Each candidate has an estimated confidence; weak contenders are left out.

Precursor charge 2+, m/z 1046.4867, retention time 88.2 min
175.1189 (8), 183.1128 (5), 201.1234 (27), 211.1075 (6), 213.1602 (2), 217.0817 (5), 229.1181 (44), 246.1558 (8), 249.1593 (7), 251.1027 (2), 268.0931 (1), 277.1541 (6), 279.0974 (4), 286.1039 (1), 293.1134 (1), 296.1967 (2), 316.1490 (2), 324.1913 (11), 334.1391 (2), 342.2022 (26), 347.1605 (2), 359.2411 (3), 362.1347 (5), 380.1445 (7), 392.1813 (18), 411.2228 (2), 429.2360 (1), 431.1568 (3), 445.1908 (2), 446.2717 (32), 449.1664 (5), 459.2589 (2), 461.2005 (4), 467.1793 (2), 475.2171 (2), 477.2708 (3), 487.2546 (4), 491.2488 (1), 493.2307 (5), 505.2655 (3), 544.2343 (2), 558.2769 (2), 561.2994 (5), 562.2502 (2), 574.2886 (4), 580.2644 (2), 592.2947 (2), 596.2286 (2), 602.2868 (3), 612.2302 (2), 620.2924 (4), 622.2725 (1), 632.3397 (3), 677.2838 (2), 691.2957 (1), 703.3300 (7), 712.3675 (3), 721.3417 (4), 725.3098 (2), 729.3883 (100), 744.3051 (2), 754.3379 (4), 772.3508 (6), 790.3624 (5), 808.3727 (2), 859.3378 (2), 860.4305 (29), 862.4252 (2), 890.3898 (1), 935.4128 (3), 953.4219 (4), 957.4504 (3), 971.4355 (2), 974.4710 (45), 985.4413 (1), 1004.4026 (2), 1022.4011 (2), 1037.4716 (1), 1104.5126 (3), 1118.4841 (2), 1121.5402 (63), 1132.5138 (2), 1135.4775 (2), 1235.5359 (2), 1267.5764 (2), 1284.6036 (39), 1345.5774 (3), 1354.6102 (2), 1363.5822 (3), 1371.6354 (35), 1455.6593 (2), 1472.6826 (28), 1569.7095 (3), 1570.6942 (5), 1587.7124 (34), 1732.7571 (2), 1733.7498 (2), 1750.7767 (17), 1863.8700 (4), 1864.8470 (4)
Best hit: EVLYDTSYFNMPADSIAR - 99%
Modifications: none | Molecular formula: C93H138N22O31S | Calculated monoisotopic mass: 2090.9619 Da | Intensity explained: 88% | Neutral mass: 2090.959 Da | Stretches of unproven order: E1-V2
Peak labels: y1 (175.1189), a2 (201.1234), b2-H2O (211.1075), int. VL (213.1602), int. DT (217.0817), b2 (229.1181), y2 (246.1558), int. LY-CO (249.1593), int. SY (251.1027), int. LY (277.1541), int. YD (279.0974), int. DSI (316.1490), b3-H2O (324.1913), b3 (342.2022), y3 (359.2411), int. YDT-H2O (362.1347), int. YDT (380.1445), int. LYD (392.1813), y4 (446.2717), int. YDTS (467.1793), a4 (477.2708), b4-H2O (487.2546), int. VLYD (491.2488), int. LYDT (493.2307), b4 (505.2655), y5 (561.2994), a5 (592.2947), b5-H2O (602.2868), b5 (620.2924), y6 (632.3397), b6-H2O (703.3300), y7-NH3 (712.3675), b6 (721.3417), y7 (729.3883), b7-H2O (790.3624), b7 (808.3727), y8 (860.4305), b8-H2O (953.4219), y9-NH3 (957.4504), b8 (971.4355), y9 (974.4710), y10-NH3 (1104.5126), y10 (1121.5402), y11-NH3 (1267.5764), y11 (1284.6036), b11-H2O (1345.5774), y12-NH3 (1354.6102), b11 (1363.5822), y12 (1371.6354), y13-NH3 (1455.6593), y13 (1472.6826), y14-H2O (1569.7095), y14-NH3 (1570.6942), y14 (1587.7124), y15-H2O (1732.7571), b15 (1733.7498), y15 (1750.7767), y16 (1863.8700)

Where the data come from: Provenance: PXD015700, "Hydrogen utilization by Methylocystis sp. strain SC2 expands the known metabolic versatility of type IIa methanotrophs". The sample was taken from Methylocystis hydrogenophila. Proteins were cut into peptides with trypsin. Acquisition instrument: Q Exactive.